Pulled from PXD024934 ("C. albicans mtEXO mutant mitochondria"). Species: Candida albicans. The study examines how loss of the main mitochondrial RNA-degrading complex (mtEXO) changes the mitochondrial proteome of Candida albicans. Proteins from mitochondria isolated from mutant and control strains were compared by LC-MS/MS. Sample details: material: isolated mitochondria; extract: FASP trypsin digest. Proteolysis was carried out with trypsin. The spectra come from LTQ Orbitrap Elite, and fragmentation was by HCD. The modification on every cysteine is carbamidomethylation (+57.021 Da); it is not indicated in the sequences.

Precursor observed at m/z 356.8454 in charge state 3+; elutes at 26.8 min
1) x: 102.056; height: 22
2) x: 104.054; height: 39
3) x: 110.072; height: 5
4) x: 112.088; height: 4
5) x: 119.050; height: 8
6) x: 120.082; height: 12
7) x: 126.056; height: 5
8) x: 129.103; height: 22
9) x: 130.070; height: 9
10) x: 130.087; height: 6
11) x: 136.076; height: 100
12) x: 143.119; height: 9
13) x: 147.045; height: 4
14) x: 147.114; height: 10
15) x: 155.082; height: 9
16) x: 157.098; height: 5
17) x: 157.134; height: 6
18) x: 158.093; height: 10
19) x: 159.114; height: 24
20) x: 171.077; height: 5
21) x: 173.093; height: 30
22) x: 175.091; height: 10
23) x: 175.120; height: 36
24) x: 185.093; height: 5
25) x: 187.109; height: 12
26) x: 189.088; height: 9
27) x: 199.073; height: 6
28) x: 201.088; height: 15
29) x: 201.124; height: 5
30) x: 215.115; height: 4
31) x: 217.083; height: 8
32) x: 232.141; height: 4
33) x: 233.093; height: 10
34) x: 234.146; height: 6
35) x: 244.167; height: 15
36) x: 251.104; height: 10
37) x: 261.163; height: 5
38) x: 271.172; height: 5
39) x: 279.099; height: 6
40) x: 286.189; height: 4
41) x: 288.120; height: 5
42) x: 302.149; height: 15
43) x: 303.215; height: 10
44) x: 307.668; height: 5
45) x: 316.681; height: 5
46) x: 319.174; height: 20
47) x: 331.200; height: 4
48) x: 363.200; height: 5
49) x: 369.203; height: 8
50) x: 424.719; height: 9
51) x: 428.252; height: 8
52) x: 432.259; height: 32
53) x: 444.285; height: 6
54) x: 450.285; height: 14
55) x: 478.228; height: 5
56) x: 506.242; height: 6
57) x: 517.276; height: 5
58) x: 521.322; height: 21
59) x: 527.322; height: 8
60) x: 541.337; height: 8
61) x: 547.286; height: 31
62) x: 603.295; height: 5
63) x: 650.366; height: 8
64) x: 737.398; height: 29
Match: MAESEAFKR - 0.99
Mods: none; Calculated mass: 1067.5070 Da; Precursor error: +6.9 ppm; Explained intensity: 32%; Cleavages seen: 6 of 8; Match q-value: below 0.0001
Peak assignments:
1) x: 102.056; height: 22; annotation: Imm-E
2) x: 104.054; height: 39; annotation: Imm-M
3) x: 110.072; height: 5; annotation: none
4) x: 112.088; height: 4; annotation: Imm-R-NH3
5) x: 119.050; height: 8; annotation: none
6) x: 120.082; height: 12; annotation: Imm-F
7) x: 126.056; height: 5; annotation: none
8) x: 129.103; height: 22; annotation: none
9) x: 130.070; height: 9; annotation: none
10) x: 130.087; height: 6; annotation: none
11) x: 136.076; height: 100; annotation: none
12) x: 143.119; height: 9; annotation: none
13) x: 147.045; height: 4; annotation: none
14) x: 147.114; height: 10; annotation: none
15) x: 155.082; height: 9; annotation: none
16) x: 157.098; height: 5; annotation: none
17) x: 157.134; height: 6; annotation: none
18) x: 158.093; height: 10; annotation: y_1-NH3
19) x: 159.114; height: 24; annotation: none
20) x: 171.077; height: 5; annotation: none
21) x: 173.093; height: 30; annotation: none
22) x: 175.091; height: 10; annotation: a_2
23) x: 175.120; height: 36; annotation: y_1
24) x: 185.093; height: 5; annotation: none
25) x: 187.109; height: 12; annotation: none
26) x: 189.088; height: 9; annotation: none
27) x: 199.073; height: 6; annotation: none
28) x: 201.088; height: 15; annotation: none
29) x: 201.124; height: 5; annotation: none
30) x: 215.115; height: 4; annotation: none
31) x: 217.083; height: 8; annotation: none
32) x: 232.141; height: 4; annotation: none
33) x: 233.093; height: 10; annotation: none
34) x: 234.146; height: 6; annotation: none
35) x: 244.167; height: 15; annotation: none
36) x: 251.104; height: 10; annotation: none
37) x: 261.163; height: 5; annotation: y_4^2
38) x: 271.172; height: 5; annotation: none
39) x: 279.099; height: 6; annotation: none
40) x: 286.189; height: 4; annotation: y_2-NH3
41) x: 288.120; height: 5; annotation: int. AES
42) x: 302.149; height: 15; annotation: none
43) x: 303.215; height: 10; annotation: y_2
44) x: 307.668; height: 5; annotation: none
45) x: 316.681; height: 5; annotation: y_5-H2O^2
46) x: 319.174; height: 20; annotation: none
47) x: 331.200; height: 4; annotation: none
48) x: 363.200; height: 5; annotation: none
49) x: 369.203; height: 8; annotation: y_6^2
50) x: 424.719; height: 9; annotation: y_7-H2O^2
51) x: 428.252; height: 8; annotation: none
52) x: 432.259; height: 32; annotation: none
53) x: 444.285; height: 6; annotation: none
54) x: 450.285; height: 14; annotation: y_3
55) x: 478.228; height: 5; annotation: none
56) x: 506.242; height: 6; annotation: none
57) x: 517.276; height: 5; annotation: none
58) x: 521.322; height: 21; annotation: y_4
59) x: 527.322; height: 8; annotation: none
60) x: 541.337; height: 8; annotation: none
61) x: 547.286; height: 31; annotation: none
62) x: 603.295; height: 5; annotation: none
63) x: 650.366; height: 8; annotation: y_5
64) x: 737.398; height: 29; annotation: y_6